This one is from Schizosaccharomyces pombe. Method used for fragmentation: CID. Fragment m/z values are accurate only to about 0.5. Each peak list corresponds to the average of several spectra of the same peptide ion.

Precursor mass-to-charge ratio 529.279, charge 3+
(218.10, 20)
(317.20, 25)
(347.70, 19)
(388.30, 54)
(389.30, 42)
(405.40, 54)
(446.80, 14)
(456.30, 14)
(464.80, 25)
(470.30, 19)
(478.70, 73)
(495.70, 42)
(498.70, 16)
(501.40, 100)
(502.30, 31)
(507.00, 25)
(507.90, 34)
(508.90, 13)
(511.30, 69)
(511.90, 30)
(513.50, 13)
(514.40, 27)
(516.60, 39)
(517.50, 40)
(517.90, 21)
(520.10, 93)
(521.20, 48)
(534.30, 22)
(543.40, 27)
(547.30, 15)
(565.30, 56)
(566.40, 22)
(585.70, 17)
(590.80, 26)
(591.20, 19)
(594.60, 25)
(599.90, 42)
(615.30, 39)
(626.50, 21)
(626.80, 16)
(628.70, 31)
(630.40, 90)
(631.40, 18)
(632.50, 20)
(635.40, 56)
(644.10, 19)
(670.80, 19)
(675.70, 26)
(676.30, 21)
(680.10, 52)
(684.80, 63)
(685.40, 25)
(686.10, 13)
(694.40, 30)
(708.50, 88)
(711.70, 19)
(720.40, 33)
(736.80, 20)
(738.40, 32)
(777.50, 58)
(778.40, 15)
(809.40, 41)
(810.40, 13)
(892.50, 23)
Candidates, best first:
1. VHVTQEDFELAVAK [99%]
Calculated monoisotopic mass: 1584.8148 Da
Matched intensity: 51%
Organism: Schizosaccharomyces pombe
Residues the ladder does not order: V1-Q5
Identified fragments: 501.40 y5, 630.40 y6, 478.70 b8²⁺, 511.30 y9²⁺, 684.80 b12²⁺, 777.50 y7, 565.30 b5, 635.40 b11²⁺, 388.30 y4, 405.40 b7²⁺, 599.90 b10²⁺, 809.40 b7, 720.40 b13²⁺, 502.30 y5 iso1, 694.40 b6, 543.40 b9²⁺, 590.80 b10-H2O²⁺, 317.20 y3, 892.50 y8, 534.30 b9-H2O²⁺, 566.40 b5 iso1, 218.10 y2, 347.70 b6²⁺, 631.40 y6 iso1, 778.40 y7 iso1, 547.30 b5-H2O, 446.80 y8²⁺, 810.40 b7 iso1